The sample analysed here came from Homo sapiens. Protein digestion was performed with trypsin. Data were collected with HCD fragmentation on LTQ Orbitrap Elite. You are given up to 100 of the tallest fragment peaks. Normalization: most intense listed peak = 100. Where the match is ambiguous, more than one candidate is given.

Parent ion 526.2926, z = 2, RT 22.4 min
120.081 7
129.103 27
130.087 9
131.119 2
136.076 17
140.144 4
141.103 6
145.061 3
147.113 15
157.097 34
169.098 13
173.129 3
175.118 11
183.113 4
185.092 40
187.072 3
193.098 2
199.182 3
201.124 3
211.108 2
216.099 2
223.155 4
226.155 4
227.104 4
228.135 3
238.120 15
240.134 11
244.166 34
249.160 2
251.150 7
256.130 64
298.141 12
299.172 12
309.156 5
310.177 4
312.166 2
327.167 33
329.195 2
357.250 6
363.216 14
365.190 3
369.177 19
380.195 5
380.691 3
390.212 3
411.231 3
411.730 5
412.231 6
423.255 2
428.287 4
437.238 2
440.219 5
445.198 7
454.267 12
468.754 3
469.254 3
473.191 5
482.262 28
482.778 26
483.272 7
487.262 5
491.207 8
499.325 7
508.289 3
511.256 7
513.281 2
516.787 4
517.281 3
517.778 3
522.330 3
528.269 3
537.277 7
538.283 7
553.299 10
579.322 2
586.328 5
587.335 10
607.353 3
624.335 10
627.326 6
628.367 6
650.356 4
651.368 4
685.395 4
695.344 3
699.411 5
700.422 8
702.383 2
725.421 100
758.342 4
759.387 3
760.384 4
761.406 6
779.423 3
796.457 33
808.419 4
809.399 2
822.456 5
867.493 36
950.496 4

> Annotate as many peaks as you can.
147.113 is y1 | 244.166 is y2 | 357.250 is y3 | 428.287 is y4 | 499.325 is y5 | 628.367 is y6 | 725.421 is y7 | 363.216 is y7++ | 796.457 is y8 | 867.493 is y9 | 482.778 is y10++ | 185.092 is b2 | 256.130 is b3 | 327.167 is b4 | 808.419 is b9 | 129.103 is y1-H2O | 130.087 is y1-NH3 | 226.155 is y2-H2O | 238.120 is b3-H2O | 309.156 is b4-H2O | 157.097 is a2 | 228.135 is a3 | 299.172 is a4 | 517.778 is precursor-NH3++ | 141.103 is internal PA-CO | 169.098 is internal PA | 227.104 is internal PE | 240.134 is internal PAA | 298.141 is internal APE | 369.177 is internal AAPE | 482.262 is internal PEAAL

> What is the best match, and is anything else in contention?
SPAAPEAALPK - very high

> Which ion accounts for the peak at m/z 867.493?
The peak at m/z 867.493 belongs to y9, i.e. the last 9 residues (AAPEAALPK), charge 1+.